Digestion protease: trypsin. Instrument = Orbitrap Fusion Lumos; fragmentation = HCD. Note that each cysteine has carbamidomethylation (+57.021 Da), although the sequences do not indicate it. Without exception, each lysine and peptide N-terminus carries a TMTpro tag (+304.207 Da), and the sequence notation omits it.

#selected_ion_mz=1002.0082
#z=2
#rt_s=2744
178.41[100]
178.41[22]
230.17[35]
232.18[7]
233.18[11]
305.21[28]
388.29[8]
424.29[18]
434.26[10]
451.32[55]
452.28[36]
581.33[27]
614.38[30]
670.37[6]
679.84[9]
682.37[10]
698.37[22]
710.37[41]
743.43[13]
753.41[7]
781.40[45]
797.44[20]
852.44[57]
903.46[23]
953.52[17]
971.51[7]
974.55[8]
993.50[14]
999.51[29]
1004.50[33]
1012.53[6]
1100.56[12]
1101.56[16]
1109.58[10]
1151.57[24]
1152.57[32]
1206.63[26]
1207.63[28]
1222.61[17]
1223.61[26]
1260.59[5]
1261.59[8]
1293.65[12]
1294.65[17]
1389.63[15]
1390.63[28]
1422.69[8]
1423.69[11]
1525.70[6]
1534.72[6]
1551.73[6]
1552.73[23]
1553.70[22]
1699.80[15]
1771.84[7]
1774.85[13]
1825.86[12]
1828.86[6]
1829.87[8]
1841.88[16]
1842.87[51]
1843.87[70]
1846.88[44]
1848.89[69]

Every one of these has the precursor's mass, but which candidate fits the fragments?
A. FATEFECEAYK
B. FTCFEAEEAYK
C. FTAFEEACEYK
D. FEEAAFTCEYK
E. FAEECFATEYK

FEEAAFTCEYK, candidate D.

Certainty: secure
Assigned peaks: y1 (451.32), y2 (614.38), y3 (743.43), y4 (903.46), y5 (1004.50), y6 (1151.57), y7 (1222.61), y8 (1293.65), y9 (1422.69), y10 (1551.73), b1 (452.28), b2 (581.33), b3 (710.37), b4 (781.40), b5 (852.44), b6 (999.51), b7 (1100.56), b8 (1260.59), b9 (1389.63), a1 (424.29), a3 (682.37), a4 (753.41), a6 (971.51), tag ion (305.21), b7 M+1 (1101.56), y6 M+1 (1152.57), y7 M+1 (1223.61), b8 M+1 (1261.59), y8 M+1 (1294.65), y9 M+1 (1423.69)